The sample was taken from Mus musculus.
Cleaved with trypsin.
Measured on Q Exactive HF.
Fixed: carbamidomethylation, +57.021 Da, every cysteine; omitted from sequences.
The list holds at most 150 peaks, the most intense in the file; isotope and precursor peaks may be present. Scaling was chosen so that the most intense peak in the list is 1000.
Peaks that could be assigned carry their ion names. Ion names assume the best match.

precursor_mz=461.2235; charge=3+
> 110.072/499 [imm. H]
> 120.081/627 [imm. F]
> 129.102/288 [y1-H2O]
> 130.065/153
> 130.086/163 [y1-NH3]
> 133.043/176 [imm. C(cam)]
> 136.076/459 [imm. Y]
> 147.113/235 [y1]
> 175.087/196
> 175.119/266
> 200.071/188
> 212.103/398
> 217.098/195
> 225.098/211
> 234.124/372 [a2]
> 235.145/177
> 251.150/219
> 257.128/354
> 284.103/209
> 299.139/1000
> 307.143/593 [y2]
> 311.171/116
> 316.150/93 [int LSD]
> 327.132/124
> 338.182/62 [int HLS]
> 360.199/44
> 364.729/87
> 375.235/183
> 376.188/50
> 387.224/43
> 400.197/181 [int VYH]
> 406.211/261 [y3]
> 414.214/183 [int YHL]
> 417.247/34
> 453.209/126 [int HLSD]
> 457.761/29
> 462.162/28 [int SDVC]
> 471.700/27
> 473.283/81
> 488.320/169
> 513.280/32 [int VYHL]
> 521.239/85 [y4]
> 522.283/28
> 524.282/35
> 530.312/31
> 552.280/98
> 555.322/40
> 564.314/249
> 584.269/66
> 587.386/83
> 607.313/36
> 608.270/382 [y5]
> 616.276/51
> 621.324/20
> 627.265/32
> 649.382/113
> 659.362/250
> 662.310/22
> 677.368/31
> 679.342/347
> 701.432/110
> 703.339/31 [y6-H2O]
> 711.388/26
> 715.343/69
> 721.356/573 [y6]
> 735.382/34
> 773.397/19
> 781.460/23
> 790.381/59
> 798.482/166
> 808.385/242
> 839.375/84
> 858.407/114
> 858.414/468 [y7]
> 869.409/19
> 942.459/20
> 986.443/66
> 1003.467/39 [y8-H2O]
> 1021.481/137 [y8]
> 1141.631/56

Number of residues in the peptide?
Peptide length = 11 residues.

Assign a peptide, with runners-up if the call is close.
* NFVYHLSDVCK (confidence 0.99)

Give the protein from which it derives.
Immunoglobulin J chain (Jchain, P01592), residues 81 to 91.

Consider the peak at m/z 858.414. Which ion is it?
The peak at m/z 858.414 is y7: the last 7 residues (HLSDVCK), charge 1+.